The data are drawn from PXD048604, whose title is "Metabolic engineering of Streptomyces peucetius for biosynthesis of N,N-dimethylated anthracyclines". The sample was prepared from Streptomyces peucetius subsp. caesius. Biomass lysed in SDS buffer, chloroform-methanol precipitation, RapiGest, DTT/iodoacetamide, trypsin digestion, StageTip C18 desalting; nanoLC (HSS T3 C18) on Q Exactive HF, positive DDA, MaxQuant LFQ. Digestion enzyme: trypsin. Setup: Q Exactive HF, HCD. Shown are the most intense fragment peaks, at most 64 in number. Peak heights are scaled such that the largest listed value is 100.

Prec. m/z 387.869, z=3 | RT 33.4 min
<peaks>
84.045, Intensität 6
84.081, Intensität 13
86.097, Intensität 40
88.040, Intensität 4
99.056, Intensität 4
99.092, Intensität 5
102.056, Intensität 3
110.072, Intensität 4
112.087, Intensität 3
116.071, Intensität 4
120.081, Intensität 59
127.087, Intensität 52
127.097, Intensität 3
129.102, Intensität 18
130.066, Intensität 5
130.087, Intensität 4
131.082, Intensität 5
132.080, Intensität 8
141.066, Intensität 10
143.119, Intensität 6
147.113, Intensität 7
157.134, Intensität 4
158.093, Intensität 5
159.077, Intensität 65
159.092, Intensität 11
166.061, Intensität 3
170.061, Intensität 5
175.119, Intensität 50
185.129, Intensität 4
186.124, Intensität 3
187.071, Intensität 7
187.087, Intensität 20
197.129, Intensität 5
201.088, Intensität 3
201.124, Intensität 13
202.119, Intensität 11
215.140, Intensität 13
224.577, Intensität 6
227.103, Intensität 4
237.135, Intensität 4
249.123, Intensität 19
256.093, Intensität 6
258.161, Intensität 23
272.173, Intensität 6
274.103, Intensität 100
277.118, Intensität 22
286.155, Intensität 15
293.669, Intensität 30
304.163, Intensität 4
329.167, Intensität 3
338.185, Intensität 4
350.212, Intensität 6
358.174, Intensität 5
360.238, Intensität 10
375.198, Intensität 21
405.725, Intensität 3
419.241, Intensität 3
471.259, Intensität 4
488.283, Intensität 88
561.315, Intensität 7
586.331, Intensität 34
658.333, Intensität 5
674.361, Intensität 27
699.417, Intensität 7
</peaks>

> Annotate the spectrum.
imm E-H2O (84.045); imm K-NH3 (84.081); imm L/I (86.097); a1 (88.040); imm E (102.056); imm R-NH3 (112.087); imm F (120.081); y1-NH3 (158.093); a2 (159.077); y1 (175.119); b2 (187.071); y5++ (293.669); y6++ (350.212); y3 (360.238); y7-H2O++ (405.725); y5 (586.331); y6 (699.417)

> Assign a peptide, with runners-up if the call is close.
DAFELPEGKR
Probability: 0.95

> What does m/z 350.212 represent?
The ion y6++ gives the peak at m/z 350.212; it corresponds to the last 6 residues (LPEGKR), charge 2+.